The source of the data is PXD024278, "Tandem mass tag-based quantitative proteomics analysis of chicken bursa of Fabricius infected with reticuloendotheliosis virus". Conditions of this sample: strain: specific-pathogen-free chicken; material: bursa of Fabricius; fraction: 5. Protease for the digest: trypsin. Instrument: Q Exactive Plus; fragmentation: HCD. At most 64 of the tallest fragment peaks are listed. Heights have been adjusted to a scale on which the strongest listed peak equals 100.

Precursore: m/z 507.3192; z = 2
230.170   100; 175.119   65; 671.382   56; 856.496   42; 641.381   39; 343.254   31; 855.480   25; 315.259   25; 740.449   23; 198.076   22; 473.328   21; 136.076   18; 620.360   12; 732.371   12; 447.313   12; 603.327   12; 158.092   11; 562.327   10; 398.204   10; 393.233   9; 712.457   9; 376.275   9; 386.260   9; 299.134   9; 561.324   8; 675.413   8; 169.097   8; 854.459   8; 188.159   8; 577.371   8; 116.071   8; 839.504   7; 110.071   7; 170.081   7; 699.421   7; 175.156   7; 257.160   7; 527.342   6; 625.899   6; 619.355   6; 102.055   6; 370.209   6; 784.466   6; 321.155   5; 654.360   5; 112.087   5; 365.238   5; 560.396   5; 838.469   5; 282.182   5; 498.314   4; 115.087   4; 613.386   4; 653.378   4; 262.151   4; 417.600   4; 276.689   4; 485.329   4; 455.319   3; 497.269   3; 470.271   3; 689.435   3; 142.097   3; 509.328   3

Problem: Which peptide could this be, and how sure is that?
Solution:
1. [TMT6plex]-LPSNVVR - firm

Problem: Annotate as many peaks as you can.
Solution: y(1) (175.119), y(6) (671.382), b(1) (343.254), b(3) (527.342), b(4) (641.381), b(5) (740.449), y(1)-NH3 (158.092), y(2)-NH3 (257.160), y(4)-NH3 (470.271), y(6)-H2O (653.378), y(6)-NH3 (654.360), b(3)-H2O (509.328), a(1) (315.259), a(4) (613.386), a(5) (712.457), precursor-H2O++ (498.314), int(PSN) (299.134), int(PSNV) (398.204), int(PSNVV) (497.269), immonium R-NH3 (112.087), cleaved tag (230.170)